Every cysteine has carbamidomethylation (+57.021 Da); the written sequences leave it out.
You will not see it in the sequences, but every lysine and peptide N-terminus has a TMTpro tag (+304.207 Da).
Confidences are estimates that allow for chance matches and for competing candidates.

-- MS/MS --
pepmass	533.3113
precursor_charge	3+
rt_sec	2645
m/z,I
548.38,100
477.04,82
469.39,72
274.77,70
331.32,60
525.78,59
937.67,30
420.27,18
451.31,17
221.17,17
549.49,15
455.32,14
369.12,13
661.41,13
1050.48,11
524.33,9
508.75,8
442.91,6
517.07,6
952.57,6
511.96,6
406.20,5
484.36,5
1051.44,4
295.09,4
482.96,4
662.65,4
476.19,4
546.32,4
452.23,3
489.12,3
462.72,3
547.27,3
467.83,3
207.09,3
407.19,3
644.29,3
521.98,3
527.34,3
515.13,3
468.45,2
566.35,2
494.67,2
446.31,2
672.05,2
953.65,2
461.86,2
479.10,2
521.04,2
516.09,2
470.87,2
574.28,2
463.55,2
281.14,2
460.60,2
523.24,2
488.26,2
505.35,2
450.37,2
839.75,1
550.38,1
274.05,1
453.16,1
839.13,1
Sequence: EDIM(ox)QLPK, fairly confident, 85%
PTMs: oxidation on M4; Chemical formula: C58[13C]14H122N12[15N]4O21S; Theoretical neutral mass: 1596.9042 Da; Mass error: +4.9 ppm; Share of listed intensity explained: 62%; Cleavages seen: 3 of 7; Residues the ladder does not order: E1-Q5
Fragment matches: 274.77 is y2^2, 331.32 is y3^2, 406.20 is a1, 451.31 is y1, 452.23 is y1 iso1, 469.39 is b5^2, 525.78 is b6^2 or y6^2, 548.38 is y2, 549.49 is y2 iso1, 661.41 is y3, 937.67 is b5, 1050.48 is b6, 1051.44 is b6 iso1

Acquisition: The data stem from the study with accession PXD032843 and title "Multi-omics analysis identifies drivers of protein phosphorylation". Species of origin: Mus musculus. Sample details: strain: Collaborative Cross strains (mixed in multiplex); material: kidney; treatment: fasted 6 hours; extract: Fe-NTA phosphopeptide enrichment; multiplexed samples: male and female mice of 58 Collaborative Cross strains plus pooled reference. The peptides come from proteins digested with Lys-C. Peptides were fragmented with CID. Expect fragment mass errors of up to 0.5 m/z.